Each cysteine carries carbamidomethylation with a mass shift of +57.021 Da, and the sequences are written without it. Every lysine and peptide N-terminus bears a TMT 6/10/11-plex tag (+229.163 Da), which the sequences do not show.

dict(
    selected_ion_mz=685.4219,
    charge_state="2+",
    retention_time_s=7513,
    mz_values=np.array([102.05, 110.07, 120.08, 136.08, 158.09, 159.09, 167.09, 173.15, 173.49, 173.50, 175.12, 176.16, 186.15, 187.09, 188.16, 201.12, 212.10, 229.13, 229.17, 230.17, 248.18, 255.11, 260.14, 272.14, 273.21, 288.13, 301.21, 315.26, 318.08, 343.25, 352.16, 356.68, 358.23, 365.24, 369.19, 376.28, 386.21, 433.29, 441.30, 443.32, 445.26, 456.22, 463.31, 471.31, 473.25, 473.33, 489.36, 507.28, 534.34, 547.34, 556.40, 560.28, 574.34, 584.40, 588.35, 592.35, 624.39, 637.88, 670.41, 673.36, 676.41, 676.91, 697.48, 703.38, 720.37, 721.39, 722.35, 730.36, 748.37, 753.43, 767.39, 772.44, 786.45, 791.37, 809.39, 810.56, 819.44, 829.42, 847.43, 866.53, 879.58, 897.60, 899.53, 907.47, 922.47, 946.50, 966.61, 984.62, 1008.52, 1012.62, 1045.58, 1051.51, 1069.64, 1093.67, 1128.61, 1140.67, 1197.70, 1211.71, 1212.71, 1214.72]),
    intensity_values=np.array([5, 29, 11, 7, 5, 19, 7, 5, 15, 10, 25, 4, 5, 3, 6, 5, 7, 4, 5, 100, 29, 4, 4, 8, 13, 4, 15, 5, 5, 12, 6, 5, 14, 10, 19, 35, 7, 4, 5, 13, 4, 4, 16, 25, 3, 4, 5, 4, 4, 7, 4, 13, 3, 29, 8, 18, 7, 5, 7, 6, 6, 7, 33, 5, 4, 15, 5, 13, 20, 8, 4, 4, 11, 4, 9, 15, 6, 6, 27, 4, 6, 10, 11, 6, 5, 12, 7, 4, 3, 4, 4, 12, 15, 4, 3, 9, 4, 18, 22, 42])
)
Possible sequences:
1. AGLLLLSSPNR - 99%
Precursor error: +0.0 ppm; Intensity explained: 40%; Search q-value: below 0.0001; Measured neutral mass: 1368.829 Da; Residues the ladder does not order: P9-N10
Identified fragments: 175.12 (y1) | 386.21 (y3) | 473.25 (y4) | 560.28 (y5) | 673.36 (y6) | 786.45 (y7) | 899.53 (y8) | 1012.62 (y9) | 1069.64 (y10) | 301.21 (b1) | 358.23 (b2) | 471.31 (b3) | 584.40 (b4) | 697.48 (b5) | 810.56 (b6) | 897.60 (b7) | 984.62 (b8) | 158.09 (y1-NH3) | 272.14 (y2-NH3) | 369.19 (y3-NH3) | 456.22 (y4-NH3) | 879.58 (b7-H2O) | 966.61 (b8-H2O) | 273.21 (a1) | 443.32 (a3) | 556.40 (a4) | 676.41 (prec-H2O^2) | 676.91 (prec-NH3^2) | 230.17 (cleaved tag)
Likely co-fragmented peptide: NTDTSVVVTWEESK (3+), giving 376.28 (y1) | 445.26 (b2) | 463.31 (y2) | 592.35 (y3) | 721.39 (y4) | 748.37 (b5) | 847.43 (b6) | 907.47 (y5) | 946.50 (b7) | 1008.52 (y6) | 1045.58 (b8)

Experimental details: The sample under study is from Sus scrofa domesticus. Conditions of this sample: strain: Large White; material: myocardial tissue. Proteins were subjected to digestion with trypsin. Recorded with HCD fragmentation (instrument: Orbitrap Fusion).